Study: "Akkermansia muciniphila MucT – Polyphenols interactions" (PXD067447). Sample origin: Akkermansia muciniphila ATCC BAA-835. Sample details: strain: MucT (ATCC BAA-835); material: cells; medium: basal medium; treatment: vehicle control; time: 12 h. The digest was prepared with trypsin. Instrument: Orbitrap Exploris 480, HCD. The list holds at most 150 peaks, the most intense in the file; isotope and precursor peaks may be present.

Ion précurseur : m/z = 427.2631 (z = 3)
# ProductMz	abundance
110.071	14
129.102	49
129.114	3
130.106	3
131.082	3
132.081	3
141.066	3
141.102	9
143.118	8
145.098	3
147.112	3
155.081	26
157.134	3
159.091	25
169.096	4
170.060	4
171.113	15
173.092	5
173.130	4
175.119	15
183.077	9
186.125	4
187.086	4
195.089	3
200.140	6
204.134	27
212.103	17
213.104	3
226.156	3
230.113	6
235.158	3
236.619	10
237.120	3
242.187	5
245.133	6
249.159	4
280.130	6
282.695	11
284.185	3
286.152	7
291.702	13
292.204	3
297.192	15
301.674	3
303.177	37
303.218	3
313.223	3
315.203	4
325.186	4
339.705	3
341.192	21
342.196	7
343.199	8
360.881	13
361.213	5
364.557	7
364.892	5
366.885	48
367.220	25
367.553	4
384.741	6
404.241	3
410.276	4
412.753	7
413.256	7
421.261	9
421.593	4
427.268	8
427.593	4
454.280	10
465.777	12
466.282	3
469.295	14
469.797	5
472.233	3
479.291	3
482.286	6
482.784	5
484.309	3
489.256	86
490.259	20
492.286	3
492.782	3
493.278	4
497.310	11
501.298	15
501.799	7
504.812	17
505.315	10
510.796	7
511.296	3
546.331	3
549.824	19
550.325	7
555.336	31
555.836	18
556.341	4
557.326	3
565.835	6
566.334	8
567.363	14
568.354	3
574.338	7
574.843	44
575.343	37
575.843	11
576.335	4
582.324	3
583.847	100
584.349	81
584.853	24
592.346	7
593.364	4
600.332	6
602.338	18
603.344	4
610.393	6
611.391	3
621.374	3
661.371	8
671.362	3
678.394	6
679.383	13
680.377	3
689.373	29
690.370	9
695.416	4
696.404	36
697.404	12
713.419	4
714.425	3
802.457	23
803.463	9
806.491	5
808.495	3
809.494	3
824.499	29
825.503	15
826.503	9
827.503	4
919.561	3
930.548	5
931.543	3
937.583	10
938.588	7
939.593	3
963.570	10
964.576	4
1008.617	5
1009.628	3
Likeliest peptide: LGTALKELLHGK 99%
Modifications: none
Precursor mass error: +1.2 ppm
Intensity explained: 51%
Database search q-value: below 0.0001
From protein: 8-amino-7-oxononanoate synthase (Amuc_1393, B2UKU4)
Residues: 376-387
Species: Akkermansia muciniphila
Neutral mass: 1278.767 Da
Residues the ladder does not order: none
Peak labels:
147.112: y1
204.134: y2
341.192: y3
454.280: y4
567.363: y5
284.185: y5²⁺
696.404: y6
824.499: y7
412.753: y7²⁺
937.583: y8
469.295: y8²⁺
1008.617: y9
504.812: y9²⁺
555.336: y10²⁺
583.847: y11²⁺
171.113: b2
343.199: b4
713.419: b7
129.102: y1-H2O
186.125: y2-H2O
678.394: y6-H2O
679.383: y6-NH3
806.491: y7-H2O
404.241: y7-NH3²⁺
546.331: y10-H2O²⁺
574.843: y11-H2O²⁺
325.186: b4-H2O
808.495: b8-H2O
143.118: a2
315.203: a4
421.261: parent-H2O³⁺
212.103: GTA-H2O internal
230.113: GTA internal
313.223: ALK internal
484.309: LKEL internal
493.278: ELLH internal
110.071: imm H
130.106: y1-H2O isotope
213.104: GTA-H2O internal isotope
342.196: y3 isotope
413.256: y7²⁺ isotope
421.593: parent-H2O³⁺ isotope
469.797: y8²⁺ isotope
505.315: y9²⁺ isotope
555.836: y10²⁺ isotope
556.341: y10²⁺ 2nd isotope
575.343: y11-H2O²⁺ isotope
575.843: y11-H2O²⁺ 2nd isotope
584.349: y11²⁺ isotope
584.853: y11²⁺ 2nd isotope
697.404: y6 isotope
714.425: b7 isotope
809.494: b8-H2O isotope
825.503: y7 isotope
826.503: y7 2nd isotope
827.503: y7 3rd isotope
938.588: y8 isotope
939.593: y8 2nd isotope
1009.628: y9 isotope